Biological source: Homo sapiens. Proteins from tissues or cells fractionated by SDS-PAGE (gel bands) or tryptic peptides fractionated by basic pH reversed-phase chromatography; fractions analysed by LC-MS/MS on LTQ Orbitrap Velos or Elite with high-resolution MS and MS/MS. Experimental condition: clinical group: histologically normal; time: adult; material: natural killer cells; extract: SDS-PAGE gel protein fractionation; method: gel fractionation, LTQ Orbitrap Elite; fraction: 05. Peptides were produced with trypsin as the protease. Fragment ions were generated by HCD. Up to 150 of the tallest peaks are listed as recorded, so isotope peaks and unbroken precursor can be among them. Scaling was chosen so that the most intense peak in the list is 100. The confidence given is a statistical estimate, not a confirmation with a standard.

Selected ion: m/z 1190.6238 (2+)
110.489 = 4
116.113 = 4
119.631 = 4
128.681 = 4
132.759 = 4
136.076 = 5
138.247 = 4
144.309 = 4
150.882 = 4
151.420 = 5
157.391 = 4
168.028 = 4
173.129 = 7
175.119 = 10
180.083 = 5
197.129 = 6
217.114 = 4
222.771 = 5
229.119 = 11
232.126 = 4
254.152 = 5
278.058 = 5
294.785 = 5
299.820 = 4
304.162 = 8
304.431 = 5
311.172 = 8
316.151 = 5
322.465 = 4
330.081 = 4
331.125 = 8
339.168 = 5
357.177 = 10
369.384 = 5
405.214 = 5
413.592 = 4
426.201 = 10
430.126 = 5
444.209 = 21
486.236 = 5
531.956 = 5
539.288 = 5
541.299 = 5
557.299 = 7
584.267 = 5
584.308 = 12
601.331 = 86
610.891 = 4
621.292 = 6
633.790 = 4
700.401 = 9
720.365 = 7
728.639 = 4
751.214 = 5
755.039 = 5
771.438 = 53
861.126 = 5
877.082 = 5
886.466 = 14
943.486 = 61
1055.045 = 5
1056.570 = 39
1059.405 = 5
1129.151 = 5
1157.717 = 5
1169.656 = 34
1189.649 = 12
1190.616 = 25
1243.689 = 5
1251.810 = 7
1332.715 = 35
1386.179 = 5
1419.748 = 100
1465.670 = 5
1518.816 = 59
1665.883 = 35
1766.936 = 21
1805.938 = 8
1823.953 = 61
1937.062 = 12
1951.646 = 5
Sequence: GALDSLGTFVSYLLGDAVPTVER
ID confidence: 0.99
Modifications: none
Formula: C107H170N26O35
Theoretical neutral mass: 2379.2322 Da
Explained intensity: 71%
Bonds covered: 17 of 22
Protein: Apolipoprotein B receptor (APOBR, Q0VD83)
Protein positions: 17-39
Species: Homo sapiens
Precursor neutral mass: 2379.233 Da
Fragment matches: 175.119 y1 | 304.162 y2 | 601.331 y5 | 700.401 y6 | 771.438 y7 | 886.466 y8 | 943.486 y9 | 1056.570 y10 | 1169.656 y11 | 1332.715 y12 | 1419.748 y13 | 1518.816 y14 | 1665.883 y15 | 1766.936 y16 | 1823.953 y17 | 357.177 b4 | 444.209 b5 | 557.299 b6 | 584.308 y5-NH3 | 1805.938 y17-H2O | 339.168 b4-H2O | 426.201 b5-H2O | 539.288 b6-H2O | 197.129 internal VP | 229.119 internal LD | 316.151 internal LDS | 405.214 internal GTFV | 136.076 Imm-Y